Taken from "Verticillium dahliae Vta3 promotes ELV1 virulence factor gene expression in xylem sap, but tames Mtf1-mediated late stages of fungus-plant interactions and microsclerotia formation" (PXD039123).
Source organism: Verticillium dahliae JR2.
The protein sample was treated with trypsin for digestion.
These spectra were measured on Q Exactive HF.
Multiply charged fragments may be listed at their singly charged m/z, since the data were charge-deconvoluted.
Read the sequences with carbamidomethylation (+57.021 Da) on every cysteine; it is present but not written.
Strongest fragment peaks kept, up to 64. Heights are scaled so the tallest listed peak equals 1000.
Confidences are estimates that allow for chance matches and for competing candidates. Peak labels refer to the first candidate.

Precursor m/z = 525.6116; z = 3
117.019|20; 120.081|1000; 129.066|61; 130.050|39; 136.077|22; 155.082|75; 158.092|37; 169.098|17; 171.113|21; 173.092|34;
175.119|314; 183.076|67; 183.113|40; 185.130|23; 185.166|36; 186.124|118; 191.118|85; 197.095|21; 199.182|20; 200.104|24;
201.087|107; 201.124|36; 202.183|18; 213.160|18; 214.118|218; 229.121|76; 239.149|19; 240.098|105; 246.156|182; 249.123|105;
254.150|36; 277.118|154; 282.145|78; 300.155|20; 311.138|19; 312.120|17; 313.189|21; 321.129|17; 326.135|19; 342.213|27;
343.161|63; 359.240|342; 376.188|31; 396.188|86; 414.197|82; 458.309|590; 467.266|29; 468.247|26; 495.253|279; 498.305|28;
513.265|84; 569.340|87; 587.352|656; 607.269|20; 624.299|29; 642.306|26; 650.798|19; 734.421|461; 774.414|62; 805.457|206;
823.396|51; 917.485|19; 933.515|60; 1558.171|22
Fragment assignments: y1 175.119; y2 246.156; y3 359.240; y4 458.309; y5 587.352; y6 734.421; y7 805.457; y8 933.515; y8^2+ 467.266; b2 201.087; b3 300.155; b4 414.197; b5 513.265; b6 642.306; y1-17 158.092; y3-17 342.213; y5-18 569.340; b2-18 183.076; b3-18 282.145; b4-18 396.188; b5-18 495.253; b6-18 624.299; b8-18 823.396; a2 173.092; AV internal 171.113; IA internal 185.130; VI-28 internal 185.166; VN-28 internal 186.124; QA internal 200.104; VI internal 213.160; VN internal 214.118; FE-28 internal 249.123; FE internal 277.118; VNV internal 313.189; NVE internal 343.161; FEV internal 376.188; F immonium 120.081
Shortlist:
* EAVNVEQAFEVIAR [99%]
Elemental formula: C69H111N19O23
Precursor mass error: +1.9 ppm
Intensity explained: 86%
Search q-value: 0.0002
From protein: Ras-related protein Rab7 (BJF96_g1443, A0A2J8D5X3)
Residues: 160-173
Organism: Verticillium dahliae
Observed mass: 1573.813 Da